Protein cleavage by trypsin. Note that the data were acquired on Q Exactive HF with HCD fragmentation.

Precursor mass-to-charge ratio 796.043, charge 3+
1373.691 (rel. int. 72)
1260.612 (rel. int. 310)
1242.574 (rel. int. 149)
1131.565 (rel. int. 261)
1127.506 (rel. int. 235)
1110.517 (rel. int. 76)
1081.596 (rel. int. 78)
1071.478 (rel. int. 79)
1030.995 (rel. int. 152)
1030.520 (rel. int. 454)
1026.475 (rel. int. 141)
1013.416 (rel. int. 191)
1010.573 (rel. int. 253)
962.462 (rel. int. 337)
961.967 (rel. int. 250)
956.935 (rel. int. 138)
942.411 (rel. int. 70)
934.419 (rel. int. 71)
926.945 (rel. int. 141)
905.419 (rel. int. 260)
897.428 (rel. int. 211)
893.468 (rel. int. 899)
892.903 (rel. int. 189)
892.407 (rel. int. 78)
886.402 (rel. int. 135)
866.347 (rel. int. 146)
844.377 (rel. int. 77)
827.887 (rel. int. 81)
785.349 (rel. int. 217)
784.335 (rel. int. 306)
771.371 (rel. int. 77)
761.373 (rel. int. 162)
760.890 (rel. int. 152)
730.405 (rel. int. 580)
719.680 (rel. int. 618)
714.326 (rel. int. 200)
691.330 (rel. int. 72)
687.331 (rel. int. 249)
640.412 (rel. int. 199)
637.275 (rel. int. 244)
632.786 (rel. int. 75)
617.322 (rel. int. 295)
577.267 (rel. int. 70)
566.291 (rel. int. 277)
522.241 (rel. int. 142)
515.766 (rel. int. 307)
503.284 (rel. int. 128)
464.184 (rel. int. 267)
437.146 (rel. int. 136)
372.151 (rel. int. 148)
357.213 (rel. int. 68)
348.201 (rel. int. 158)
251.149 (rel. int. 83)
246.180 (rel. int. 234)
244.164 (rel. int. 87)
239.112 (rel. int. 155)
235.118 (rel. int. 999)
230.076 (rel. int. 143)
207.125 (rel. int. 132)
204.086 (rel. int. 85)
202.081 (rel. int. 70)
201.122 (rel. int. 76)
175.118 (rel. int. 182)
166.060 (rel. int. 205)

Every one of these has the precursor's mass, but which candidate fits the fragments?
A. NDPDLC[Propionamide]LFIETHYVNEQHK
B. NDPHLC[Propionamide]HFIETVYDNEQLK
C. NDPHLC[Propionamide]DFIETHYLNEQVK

Answer: C
Matching the b and y ions to the spectrum gives 1 for A, 5 for B and 20 for C.

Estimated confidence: 99%
Assigned peaks: internal-PH at 235.118, y7 at 893.468, y17^3 at 719.680, y6 at 730.405, y8 at 1030.520, y15^2+i at 962.462, y10 at 1260.612, y8^2 at 515.766, internal-PHLC[Propionamide]DF at 784.335, y5 at 617.322, y9^2 at 566.291, b4 at 464.184, y9 at 1131.565, y14^2 at 905.419, y15^2 at 961.967, y16^3 at 687.331, internal-PHLC[Propionamide]D at 637.275, y18-H2O^2 at 1127.506, y2 at 246.180, b8 at 1013.416, internal-PHL at 348.201, internal-TH at 239.112, y12^2 at 760.890, internal-NEQ at 372.151, b7 at 866.347, b2 at 230.076, internal-C[Propionamide]DF at 437.146, internal-PH-CO at 207.125, y4 at 503.284, internal-HL at 251.149, y11 at 1373.691, b5 at 577.267, b15^2 at 942.411, a2 at 202.081, y3-NH3 at 357.213